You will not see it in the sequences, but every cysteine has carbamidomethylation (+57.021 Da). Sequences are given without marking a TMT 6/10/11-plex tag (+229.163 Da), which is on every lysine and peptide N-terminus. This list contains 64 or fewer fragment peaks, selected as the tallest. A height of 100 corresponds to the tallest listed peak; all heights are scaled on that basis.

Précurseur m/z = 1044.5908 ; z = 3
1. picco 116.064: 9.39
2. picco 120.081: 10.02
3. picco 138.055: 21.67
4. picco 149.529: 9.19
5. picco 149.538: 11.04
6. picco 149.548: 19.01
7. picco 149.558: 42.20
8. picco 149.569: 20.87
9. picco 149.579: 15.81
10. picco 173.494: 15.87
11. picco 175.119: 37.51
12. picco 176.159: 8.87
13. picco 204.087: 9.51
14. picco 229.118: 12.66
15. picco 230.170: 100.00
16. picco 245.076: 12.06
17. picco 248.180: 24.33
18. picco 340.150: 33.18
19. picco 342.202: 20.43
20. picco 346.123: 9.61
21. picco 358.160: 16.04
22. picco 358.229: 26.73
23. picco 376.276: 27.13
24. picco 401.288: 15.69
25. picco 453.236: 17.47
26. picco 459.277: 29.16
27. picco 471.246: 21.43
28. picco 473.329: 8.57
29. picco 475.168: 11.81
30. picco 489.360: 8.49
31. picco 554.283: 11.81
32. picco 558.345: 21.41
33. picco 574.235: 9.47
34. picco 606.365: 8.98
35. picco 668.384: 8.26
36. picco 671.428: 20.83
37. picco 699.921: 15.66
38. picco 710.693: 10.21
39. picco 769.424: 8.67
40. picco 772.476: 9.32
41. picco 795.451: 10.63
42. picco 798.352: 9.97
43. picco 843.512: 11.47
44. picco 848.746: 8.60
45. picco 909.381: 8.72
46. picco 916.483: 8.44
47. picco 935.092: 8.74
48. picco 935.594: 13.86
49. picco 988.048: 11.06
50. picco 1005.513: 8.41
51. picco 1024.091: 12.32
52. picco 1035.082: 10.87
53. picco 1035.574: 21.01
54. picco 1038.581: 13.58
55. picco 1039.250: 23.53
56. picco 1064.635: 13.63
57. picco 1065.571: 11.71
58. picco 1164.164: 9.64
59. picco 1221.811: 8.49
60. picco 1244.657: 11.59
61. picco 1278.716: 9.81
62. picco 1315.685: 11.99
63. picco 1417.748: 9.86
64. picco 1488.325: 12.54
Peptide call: AKLQEEIQLKEEAENNLAAFR
Reliability: 0.90
Mods: only the fixed ones
Formula: C130[13C]12H234N33[15N]3O42
Bond coverage: 6 of 20
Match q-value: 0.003
Residues whose order the peaks leave open: A1-E6, I7-Q8, L9-K10, A13-E14, N15-F20
Annotated peaks: 120.081 [imm. F], 175.119 [y1], 230.170 [whole tag], 699.921 [b8++], 935.092 [b10++], 935.594 [b10++ isotope], 988.048 [y15++], 1005.513 [y9], 1038.581 [precursor-H2O+++], 1164.164 [b14++]

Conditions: Material from Sus scrofa domesticus was analysed. Experimental condition: strain: Large White; material: myocardial tissue. Proteolysis: trypsin. How were the spectra acquired? On Orbitrap Fusion, using HCD.